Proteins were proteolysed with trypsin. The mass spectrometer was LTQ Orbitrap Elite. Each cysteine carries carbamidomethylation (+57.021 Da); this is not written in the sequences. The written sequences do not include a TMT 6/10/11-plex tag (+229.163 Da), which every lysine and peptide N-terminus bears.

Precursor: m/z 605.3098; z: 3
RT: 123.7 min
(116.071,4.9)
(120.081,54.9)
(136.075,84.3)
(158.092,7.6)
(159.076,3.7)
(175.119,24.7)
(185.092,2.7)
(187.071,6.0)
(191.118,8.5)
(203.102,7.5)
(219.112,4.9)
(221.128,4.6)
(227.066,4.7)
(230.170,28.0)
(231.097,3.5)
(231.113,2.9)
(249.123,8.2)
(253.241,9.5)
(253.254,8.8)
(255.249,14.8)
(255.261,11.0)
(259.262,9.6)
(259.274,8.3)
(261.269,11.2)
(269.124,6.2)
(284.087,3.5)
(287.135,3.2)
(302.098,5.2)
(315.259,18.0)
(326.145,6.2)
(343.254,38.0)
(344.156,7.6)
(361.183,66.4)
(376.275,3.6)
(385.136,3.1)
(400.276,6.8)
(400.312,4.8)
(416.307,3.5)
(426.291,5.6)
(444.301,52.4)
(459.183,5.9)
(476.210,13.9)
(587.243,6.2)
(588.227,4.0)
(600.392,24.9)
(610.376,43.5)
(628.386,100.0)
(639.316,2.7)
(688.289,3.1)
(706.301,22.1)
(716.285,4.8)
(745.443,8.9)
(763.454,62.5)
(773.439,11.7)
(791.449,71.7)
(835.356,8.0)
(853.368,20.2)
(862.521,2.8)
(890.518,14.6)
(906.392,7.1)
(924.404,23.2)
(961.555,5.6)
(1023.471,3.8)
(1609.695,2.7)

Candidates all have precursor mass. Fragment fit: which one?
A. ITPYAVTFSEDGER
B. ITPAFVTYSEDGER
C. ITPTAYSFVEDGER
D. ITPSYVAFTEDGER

ITPSYVAFTEDGER, choice D.

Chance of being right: 99%
Annotated peaks: 628.386 (b4); 136.075 (immonium Y); 791.449 (b5); 361.183 (y3); 763.454 (a5); 120.081 (immonium F); 444.301 (b2); 610.376 (b4-H2O); 343.254 (b1); 230.170 (tag ion); 600.392 (a4); 175.119 (y1); 924.404 (y8); 706.301 (y6); 853.368 (y7); 315.259 (a1); 890.518 (b6); 476.210 (y4); 773.439 (b5-H2O); 191.118 (AF-CO internal); 249.123 (FT internal); 835.356 (y7-H2O); 158.092 (y1-NH3); 344.156 (y3-NH3); 203.102 (TE-CO internal); 906.392 (y8-H2O); 587.243 (y5-H2O); 187.071 (GE internal); 459.183 (y4-NH3); 426.291 (b2-H2O); 961.555 (b7); 302.098 (EDG internal); 219.112 (AF internal); 221.128 (FT-CO internal); 588.227 (y5-NH3); 1023.471 (y9); 159.076 (GE-CO internal); 231.097 (TE internal); 284.087 (EDG-H2O internal); 416.307 (a2); 287.135 (y2-NH3); 688.289 (y6-H2O); 231.113 (FT-H2O internal); 862.521 (a6); 185.092 (PS internal)